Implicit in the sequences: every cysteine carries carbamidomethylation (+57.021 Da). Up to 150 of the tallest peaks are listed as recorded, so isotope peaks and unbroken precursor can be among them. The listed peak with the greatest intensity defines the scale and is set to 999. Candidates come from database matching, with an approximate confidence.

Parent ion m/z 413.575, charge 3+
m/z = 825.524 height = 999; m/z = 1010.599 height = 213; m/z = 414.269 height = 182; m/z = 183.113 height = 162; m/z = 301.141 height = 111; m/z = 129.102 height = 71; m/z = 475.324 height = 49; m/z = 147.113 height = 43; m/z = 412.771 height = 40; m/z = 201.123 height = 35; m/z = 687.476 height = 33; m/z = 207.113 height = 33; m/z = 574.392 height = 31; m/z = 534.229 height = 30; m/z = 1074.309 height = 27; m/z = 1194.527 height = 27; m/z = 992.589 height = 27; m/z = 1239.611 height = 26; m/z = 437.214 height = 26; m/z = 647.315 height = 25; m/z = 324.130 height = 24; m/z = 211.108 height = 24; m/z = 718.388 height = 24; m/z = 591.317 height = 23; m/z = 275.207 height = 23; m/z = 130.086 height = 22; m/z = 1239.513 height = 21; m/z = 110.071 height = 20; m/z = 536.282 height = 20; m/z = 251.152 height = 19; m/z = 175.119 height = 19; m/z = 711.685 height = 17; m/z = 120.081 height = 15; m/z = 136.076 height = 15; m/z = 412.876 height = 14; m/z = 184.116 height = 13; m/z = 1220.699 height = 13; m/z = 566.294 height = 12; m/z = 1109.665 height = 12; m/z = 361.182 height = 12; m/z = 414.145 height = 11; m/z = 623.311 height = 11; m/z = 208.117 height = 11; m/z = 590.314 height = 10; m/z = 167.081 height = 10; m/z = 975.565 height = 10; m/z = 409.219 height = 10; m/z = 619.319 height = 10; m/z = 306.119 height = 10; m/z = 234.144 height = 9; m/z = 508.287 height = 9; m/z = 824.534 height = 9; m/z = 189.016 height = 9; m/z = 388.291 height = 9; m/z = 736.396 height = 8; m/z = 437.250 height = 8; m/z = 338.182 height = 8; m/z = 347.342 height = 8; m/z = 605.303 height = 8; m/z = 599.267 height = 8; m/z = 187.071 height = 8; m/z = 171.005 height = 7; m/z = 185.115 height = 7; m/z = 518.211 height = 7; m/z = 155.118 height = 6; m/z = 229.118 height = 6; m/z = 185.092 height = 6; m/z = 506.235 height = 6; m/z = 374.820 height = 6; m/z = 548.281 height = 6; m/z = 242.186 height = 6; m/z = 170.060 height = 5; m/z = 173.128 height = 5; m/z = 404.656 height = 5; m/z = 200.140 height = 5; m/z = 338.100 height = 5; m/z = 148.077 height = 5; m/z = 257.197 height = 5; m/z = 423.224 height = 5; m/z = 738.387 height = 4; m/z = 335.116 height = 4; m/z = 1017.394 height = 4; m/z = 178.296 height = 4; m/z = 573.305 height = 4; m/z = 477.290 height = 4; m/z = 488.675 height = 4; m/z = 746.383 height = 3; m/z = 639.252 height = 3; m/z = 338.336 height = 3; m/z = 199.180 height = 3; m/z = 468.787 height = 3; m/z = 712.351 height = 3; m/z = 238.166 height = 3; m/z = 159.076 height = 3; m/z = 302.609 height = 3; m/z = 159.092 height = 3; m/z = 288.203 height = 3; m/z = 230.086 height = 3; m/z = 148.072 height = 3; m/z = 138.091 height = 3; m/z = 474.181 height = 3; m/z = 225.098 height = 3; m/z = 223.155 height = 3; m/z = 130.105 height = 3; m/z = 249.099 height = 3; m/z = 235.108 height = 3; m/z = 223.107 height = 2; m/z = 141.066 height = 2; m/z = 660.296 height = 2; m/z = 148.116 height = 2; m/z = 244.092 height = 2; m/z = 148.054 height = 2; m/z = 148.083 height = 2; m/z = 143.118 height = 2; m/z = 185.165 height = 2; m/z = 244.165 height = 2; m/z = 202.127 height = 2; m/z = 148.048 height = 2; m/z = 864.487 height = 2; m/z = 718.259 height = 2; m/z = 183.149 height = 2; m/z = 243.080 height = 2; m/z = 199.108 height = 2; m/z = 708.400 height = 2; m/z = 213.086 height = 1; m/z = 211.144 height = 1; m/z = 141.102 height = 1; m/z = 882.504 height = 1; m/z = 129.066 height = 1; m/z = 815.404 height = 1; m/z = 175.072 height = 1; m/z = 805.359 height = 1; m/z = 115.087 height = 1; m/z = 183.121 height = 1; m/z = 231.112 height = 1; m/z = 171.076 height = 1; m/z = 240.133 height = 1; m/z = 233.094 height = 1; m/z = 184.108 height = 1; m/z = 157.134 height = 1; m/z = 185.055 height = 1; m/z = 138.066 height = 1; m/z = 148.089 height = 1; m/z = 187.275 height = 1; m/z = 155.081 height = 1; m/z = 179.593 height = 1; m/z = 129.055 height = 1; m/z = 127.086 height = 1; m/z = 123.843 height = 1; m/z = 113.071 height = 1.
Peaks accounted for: y(1) +K 147.11, y(2) +K 275.21, y(3) +I 388.29, y(4) +S 475.32, y(4)++ 238.17, y(5) +V 574.39, y(6) +L 687.48, y(7) +H 824.53, y(8)++ +E 477.29, y(9) +G 1010.60, y(10) +V 1109.67, b(2) +EV 229.12, y(1)-H2O 129.10, y(1)-NH3 130.09, y(2)-H2O 257.20, y(9)-H2O 992.59, b(2)-H2O 211.11, b(5)-H2O 534.23, b(6)-H2O 647.32, b(7)-H2O 746.38, a(2) 201.12, internal-GEH-H2O 306.12, internal-GEH 324.13, internal-GEHL 437.21, internal-HLVS 437.25, immonium H 110.07, y(1)-H2O isotope 130.11, a(2) isotope 202.13
Plausible peptides:
  EVGEHLVSIKK (99%)
Mods: none | Calculated monoisotopic mass: 1237.7030 Da | Explained intensity: 26% | Bond coverage: 10 of 10 | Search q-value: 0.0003

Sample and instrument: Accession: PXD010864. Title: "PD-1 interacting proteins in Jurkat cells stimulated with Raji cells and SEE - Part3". Species: Homo sapiens. Recorded for this sample: strain: Jurkat T cells with Raji B cells; material: cell lysate; extract: Strep-Tactin affinity purification of PD-1 complexes. Enzyme used for proteolysis: trypsin. The measurements were made on Orbitrap Fusion Lumos. Charge deconvolution was applied to those fragments whose charge was readable.